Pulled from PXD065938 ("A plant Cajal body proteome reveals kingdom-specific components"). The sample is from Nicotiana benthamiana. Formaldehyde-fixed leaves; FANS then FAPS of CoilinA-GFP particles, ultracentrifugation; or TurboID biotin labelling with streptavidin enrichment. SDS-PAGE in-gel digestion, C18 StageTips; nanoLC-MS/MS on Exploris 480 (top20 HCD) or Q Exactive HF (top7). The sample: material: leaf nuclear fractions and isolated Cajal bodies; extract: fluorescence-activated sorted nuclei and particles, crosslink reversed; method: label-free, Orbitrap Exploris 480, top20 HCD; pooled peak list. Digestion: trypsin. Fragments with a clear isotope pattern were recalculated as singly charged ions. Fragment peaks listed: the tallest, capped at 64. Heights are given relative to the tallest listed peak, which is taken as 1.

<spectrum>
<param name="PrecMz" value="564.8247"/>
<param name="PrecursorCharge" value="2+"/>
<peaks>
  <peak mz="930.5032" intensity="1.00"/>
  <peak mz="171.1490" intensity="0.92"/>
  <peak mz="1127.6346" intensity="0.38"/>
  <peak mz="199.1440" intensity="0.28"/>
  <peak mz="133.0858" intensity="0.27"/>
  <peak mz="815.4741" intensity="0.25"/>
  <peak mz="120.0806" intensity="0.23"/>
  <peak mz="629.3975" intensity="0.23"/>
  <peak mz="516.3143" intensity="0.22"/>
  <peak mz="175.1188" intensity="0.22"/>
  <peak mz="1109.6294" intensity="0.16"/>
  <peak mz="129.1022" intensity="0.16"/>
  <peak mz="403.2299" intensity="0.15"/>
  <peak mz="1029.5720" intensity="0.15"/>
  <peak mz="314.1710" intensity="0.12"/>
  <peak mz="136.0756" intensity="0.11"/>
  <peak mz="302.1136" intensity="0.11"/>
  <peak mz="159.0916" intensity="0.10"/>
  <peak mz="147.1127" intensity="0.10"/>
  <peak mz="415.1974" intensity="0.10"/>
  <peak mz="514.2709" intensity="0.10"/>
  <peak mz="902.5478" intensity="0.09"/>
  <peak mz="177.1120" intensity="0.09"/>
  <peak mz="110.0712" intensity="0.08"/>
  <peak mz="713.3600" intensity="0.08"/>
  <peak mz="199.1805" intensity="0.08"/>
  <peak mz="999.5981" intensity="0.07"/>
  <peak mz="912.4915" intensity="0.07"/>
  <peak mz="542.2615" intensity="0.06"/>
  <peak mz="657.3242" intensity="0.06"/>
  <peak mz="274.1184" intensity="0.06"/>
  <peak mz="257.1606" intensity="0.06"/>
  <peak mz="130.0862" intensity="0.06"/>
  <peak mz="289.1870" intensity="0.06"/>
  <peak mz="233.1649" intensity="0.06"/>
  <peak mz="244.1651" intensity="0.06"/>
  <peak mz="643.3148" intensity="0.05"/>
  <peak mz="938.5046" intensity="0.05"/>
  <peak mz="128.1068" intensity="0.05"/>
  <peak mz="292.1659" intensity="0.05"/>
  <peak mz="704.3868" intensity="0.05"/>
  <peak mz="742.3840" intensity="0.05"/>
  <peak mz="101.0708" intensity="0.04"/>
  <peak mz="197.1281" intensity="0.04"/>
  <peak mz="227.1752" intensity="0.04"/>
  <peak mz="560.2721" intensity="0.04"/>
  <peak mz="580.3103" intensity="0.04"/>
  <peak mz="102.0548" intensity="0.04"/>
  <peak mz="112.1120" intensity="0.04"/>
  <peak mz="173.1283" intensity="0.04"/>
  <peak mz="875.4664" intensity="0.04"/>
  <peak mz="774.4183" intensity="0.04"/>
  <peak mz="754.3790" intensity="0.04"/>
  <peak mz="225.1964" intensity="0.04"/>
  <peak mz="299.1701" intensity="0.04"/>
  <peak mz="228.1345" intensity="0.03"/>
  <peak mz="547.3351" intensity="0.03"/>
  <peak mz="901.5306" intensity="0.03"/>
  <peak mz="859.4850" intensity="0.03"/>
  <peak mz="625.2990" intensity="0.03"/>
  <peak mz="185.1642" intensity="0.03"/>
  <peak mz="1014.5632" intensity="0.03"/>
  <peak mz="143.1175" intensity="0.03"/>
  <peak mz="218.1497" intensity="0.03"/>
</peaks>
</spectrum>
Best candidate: VVDWLINAAK 0.50; else VVDWLLNAAK 0.50
The sequence fits with Ile and with Leu.
Neutral mass: 1127.635 Da
Identified fragments for the leading candidate: 147.1127 y1, 218.1497 y2, 289.1870 y3, 403.2299 y4, 516.3143 y5, 629.3975 y6, 815.4741 y7, 930.5032 y8, 1029.5720 y9, 199.1440 b2, 314.1710 b3, 129.1022 y1-H2O, 130.0862 y1-NH3, 912.4915 y8-H2O, 171.1490 a2, 199.1805 int(LI-CO), 227.1752 int(LI), 228.1345 int(IN), 274.1184 int(DW-CO), 299.1701 int(INA), 302.1136 int(DW), 415.1974 int(DWL), 159.0916 immonium W